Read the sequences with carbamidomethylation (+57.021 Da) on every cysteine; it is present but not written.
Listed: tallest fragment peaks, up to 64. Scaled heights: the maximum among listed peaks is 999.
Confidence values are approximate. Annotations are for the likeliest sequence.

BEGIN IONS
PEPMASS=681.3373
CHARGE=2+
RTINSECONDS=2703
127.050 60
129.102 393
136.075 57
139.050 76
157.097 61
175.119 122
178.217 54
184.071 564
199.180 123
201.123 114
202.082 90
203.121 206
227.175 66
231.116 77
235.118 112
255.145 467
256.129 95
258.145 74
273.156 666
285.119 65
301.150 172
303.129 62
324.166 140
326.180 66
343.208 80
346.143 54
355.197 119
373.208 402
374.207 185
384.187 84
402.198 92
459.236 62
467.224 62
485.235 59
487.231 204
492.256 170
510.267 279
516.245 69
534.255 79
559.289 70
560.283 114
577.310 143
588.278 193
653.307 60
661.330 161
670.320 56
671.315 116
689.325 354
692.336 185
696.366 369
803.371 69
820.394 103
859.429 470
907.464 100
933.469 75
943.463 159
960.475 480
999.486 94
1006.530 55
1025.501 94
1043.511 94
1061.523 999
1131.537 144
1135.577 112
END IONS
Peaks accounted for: {"y4": 373.208, "y5": 510.267, "y7": 696.366, "y8": 859.429, "y9": 960.475, "y10": 1061.523, "b3": 202.082, "b4": 301.150, "b5": 402.198, "y2-18": 201.123, "y3-18": 258.145, "y4-18": 355.197, "y5-18": 492.256, "y10-18": 1043.511, "b2-18": 127.050, "b3-18": 184.071, "b5-18": 384.187, "b6-18": 485.235, "a4": 273.156, "int. GV-28": 129.102, "int. GV": 157.097, "int. HP": 235.118, "int. PGT": 256.129, "int. SVH": 324.166, "int. YSVH": 487.231, "imm. Y": 136.075}
Possible peptides: {"GSGVTTYSVHPGTV": "99%"}
Elemental formula: C59H92N16O21; Bonds covered: 7 of 13; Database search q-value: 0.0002; Taxon: Homo sapiens; Observed mass: 1360.660 Da

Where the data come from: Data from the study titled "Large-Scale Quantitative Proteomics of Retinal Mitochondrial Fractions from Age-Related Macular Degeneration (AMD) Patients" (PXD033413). This one is from Homo sapiens. Experimental condition: material: retinal pigment epithelium, organelle-enriched fraction; clinical group: early AMD (Minnesota Grading System stage 2). Digestion enzyme: trypsin. The measurements were made on Orbitrap Fusion Lumos.